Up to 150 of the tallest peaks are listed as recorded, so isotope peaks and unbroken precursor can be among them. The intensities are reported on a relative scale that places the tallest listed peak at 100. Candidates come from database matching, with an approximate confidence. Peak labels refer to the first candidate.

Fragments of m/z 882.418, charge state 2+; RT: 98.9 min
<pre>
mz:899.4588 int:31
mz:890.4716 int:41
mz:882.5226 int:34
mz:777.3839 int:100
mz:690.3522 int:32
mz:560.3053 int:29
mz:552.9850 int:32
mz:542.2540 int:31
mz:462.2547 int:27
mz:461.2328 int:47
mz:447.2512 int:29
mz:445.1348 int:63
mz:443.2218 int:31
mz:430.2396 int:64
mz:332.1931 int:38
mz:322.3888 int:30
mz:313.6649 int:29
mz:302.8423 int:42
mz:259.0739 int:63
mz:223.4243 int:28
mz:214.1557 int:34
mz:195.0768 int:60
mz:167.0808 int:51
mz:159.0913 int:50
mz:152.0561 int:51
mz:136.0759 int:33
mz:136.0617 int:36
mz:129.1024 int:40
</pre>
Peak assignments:
129.1024  y1-H2O
159.0913  immonium W
259.0739  b2-NH3
332.1931  y3
443.2218  y4-H2O
445.1348  b4-NH3
461.2328  y4
560.3053  y5
Putative peptide: QM[+15.9949]EGAWLGSDLVEQGK, about even

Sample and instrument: The study's record names Candida albicans and Proteus mirabilis HI4320. The sample: strain: HI4320; medium: KBM cell culture medium; treatment: none (unconditioned medium); time: 5 h. Protease used: trypsin. Run on Q Exactive HF.